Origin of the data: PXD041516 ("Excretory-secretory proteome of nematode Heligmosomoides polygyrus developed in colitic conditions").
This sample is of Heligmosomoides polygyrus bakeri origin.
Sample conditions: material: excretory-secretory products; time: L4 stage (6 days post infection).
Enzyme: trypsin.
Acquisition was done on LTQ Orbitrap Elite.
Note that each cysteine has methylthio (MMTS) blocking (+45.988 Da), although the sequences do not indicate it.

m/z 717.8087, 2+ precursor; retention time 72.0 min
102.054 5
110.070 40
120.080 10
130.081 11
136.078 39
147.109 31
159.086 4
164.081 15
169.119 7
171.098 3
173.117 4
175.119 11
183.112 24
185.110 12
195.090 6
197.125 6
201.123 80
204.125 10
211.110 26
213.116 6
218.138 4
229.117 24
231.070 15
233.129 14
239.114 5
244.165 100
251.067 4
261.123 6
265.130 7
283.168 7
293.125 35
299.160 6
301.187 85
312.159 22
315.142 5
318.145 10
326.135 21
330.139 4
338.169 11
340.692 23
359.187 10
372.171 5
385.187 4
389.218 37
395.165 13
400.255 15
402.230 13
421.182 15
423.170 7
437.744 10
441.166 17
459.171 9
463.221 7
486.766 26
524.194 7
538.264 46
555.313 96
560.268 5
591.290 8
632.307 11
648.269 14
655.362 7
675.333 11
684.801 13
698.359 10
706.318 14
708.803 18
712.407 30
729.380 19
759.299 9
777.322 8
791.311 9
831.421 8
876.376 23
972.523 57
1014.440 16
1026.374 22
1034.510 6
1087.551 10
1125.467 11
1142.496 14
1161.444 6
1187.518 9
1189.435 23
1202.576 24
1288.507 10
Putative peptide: (+26)-HEQGIDCGGGYVK, probability 0.70
Precursor neutral mass: 1433.603 Da
Labelled peaks: y10 (1014.440), y11 +Q (1142.496), b1 +(+26)-H (164.081), b2 +E (293.125), b3 +Q (421.182), b5 +GI (591.290), b6 +D (706.318), b10 (1026.374), b11 +Y (1189.435), b12 +V (1288.507), y11-17 (1125.467), a2 (265.130), a11 (1161.444), p-18^2+ (708.803), imm(E) (102.054), imm(H) (110.070), imm(Y) (136.078)